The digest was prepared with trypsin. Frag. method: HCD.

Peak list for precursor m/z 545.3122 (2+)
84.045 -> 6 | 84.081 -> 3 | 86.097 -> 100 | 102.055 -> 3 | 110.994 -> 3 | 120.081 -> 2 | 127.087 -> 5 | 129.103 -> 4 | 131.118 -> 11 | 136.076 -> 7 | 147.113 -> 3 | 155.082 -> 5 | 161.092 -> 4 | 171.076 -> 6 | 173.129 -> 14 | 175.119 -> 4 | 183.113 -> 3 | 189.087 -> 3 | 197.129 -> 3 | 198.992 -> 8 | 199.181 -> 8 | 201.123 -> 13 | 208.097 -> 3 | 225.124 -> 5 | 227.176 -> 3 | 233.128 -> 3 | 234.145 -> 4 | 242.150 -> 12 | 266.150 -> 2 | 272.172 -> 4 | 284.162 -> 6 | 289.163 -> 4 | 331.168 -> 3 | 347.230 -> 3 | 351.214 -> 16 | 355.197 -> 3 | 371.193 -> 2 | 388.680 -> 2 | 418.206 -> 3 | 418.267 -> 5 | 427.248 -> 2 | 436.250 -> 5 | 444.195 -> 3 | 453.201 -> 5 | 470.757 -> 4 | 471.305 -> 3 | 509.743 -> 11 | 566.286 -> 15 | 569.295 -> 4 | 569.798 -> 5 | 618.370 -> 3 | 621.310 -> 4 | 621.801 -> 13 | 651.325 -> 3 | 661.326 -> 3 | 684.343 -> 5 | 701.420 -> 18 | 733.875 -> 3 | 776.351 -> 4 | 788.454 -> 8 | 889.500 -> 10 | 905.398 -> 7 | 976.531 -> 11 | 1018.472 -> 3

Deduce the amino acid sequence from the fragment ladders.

The precursor, m/z 545.3122 with charge state 2+, has neutral mass 1088.610 Da.

y series, read from the C-terminus, beginning at water plus a proton (19.018):
y1 147.113: +128.095 = K
y2 234.145: +87.032 = S
y3 347.230: +113.085 = L/I
y4 418.267: +71.037 = A
y? 701.420: +283.153 = a gap, not read here
y? 788.454: +87.034 = S
y? 889.500: +101.046 = T
y? 976.531: +87.031 = S
Delta mass, final y ion to intact peptide (MH+): 113.09 = L/I

These steps get as far as LSTS<283.153>ALSK, leaving the gaps open. I and L are not distinguished.

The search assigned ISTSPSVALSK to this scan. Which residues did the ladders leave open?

283.153 = PSV (calculated 283.153)
Its calculated mass is 1088.608 Da, and the precursor gives 1088.610.

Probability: 99%
Assigned peaks:
K-NH3 immonium: 84.081
L/I immonium: 86.097
y1-H2O+: 129.103
y1+: 147.113
internal ST-CO: 161.092
internal ST-H2O: 171.076
a2+: 173.129
b2-H2O+: 183.113
internal ST: 189.087
b2+: 201.123
y2+: 234.145
b3-H2O+: 284.162
y3+: 347.230
y7++: 351.214
internal PSVA: 355.197
b4-H2O+: 371.193
y4+: 418.267
y9-H2O++: 436.250
y7+: 701.420
y8+: 788.454
y9+: 889.500
y10+: 976.531